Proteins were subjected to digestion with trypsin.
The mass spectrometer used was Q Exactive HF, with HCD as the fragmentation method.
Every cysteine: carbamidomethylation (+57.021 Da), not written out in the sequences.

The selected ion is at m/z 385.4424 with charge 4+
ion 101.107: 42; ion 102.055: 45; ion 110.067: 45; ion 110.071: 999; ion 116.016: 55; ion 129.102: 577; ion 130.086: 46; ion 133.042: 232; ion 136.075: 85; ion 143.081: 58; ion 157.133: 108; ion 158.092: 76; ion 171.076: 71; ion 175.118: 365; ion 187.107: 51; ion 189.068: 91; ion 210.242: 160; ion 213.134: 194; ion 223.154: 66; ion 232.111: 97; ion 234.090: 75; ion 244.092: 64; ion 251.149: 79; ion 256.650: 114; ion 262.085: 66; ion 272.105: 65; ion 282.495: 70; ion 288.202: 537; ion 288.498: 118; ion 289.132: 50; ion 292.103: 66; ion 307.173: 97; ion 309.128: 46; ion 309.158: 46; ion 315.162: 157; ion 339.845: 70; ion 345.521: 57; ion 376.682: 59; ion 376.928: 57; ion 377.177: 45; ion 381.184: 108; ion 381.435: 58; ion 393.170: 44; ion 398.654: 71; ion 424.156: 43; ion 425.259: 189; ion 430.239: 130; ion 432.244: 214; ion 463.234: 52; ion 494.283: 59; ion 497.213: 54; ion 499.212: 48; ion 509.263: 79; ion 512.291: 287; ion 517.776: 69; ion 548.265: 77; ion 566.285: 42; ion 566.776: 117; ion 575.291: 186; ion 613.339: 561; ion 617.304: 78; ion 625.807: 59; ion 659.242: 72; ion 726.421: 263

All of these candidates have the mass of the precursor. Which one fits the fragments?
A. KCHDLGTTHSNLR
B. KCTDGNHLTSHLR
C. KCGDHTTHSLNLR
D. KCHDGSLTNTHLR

B (KCTDGNHLTSHLR). In terms of matched b and y ions, the counts are 4 for A, 16 for B, 4 for C and 6 for D.

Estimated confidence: almost certain
Peak assignments:
| m/z | ion |
|---|---|
| 101.107 | a1 |
| 110.071 | imm(H) |
| 133.042 | imm(C(cam)) |
| 158.092 | y1-NH3 |
| 175.118 | y1 |
| 213.134 | y3 2+ |
| 223.154 | internal HL-CO |
| 234.090 | internal CT-CO |
| 251.149 | internal HL |
| 256.650 | y4 2+ |
| 262.085 | internal CT |
| 272.105 | b2-NH3 |
| 288.202 | y2 |
| 288.498 | y7 3+ |
| 289.132 | b2 |
| 307.173 | y5 2+ |
| 309.128 | internal GNH |
| 345.521 | y9 3+ |
| 381.184 | precursor-NH3 4+ |
| 381.435 | precursor-NH3 4+ isotope |
| 398.654 | b7-NH3 2+ |
| 424.156 | internal DGNH |
| 425.259 | y3 |
| 432.244 | y7 2+ |
| 494.283 | y4-H2O |
| 509.263 | y9-NH3 2+ |
| 512.291 | y4 |
| 517.776 | y9 2+ |
| 566.285 | y10-H2O 2+ |
| 566.776 | y10-NH3 2+ |
| 575.291 | y10 2+ |
| 613.339 | y5 |
| 617.304 | y11-NH3 2+ |
| 625.807 | y11 2+ |
| 659.242 | b6-NH3 |
| 726.421 | y6 |